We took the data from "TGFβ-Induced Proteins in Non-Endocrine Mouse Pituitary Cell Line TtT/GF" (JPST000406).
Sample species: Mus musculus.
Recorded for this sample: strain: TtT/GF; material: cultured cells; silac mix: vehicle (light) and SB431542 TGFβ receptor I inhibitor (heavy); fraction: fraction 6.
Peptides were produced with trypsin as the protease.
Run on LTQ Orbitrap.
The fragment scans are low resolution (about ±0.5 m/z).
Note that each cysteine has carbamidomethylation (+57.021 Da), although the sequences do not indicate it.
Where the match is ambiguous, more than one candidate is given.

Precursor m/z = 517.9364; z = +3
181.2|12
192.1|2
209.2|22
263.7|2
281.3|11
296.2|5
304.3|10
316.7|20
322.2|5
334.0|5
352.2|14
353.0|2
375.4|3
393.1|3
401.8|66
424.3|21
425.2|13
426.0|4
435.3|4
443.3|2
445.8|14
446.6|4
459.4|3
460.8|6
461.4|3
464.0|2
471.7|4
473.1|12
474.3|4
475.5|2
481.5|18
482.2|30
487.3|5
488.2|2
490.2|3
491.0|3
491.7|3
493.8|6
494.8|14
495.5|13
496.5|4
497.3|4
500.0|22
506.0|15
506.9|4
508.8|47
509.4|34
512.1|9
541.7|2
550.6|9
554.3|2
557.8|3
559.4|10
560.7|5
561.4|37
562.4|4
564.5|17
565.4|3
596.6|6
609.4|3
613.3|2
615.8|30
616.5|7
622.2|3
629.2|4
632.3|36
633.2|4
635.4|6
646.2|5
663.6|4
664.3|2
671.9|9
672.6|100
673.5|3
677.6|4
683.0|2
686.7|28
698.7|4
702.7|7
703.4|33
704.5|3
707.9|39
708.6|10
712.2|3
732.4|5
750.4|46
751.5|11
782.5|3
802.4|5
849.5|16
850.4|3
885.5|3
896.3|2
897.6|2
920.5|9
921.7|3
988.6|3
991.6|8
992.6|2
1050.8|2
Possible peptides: {"HALLEADVAAHQDR[+6.0201]": "high, 99%"}
Mods: a heavy SILAC label on R14 | Calculated monoisotopic mass: 1550.7897 Da | Mass error: -1.5 ppm | From protein: Spectrin alpha chain, non-erythrocytic 1 (Sptan1, P16546) | Protein's organism: Mus musculus | Precursor neutral mass: 1550.787 Da | Order taken from the database: none
Identified fragments: y1 = 181.2; b2 = 209.2; y4^2 = 281.3; y2 = 296.2; b3-H2O = 304.3; y5^2 = 316.7; b3 = 322.2; y6^2 = 352.2; y7^2 = 401.8; y3 = 424.3; b4 = 435.3; y8^2 = 459.4; b9^2 = 460.8; y9^2 = 494.8; p-H2O^3 = 512.1; y10-H2O^2 = 550.6; y10^2 = 559.4; y4 = 561.4; y4 13C = 562.4; y11^2 = 615.8; y5 = 632.3; y5 13C = 633.2; b6 = 635.4; y12^2 = 672.6; b13^2 = 686.7; y6 = 703.4; y6 13C = 704.5; y13^2 = 707.9; b7-H2O = 732.4; b7 = 750.4; b7 13C = 751.5; y7 = 802.4; b8 = 849.5; b8 13C = 850.4; b9 = 920.5; b9 13C = 921.7; y9 = 988.6; b10 = 991.6; b10 13C = 992.6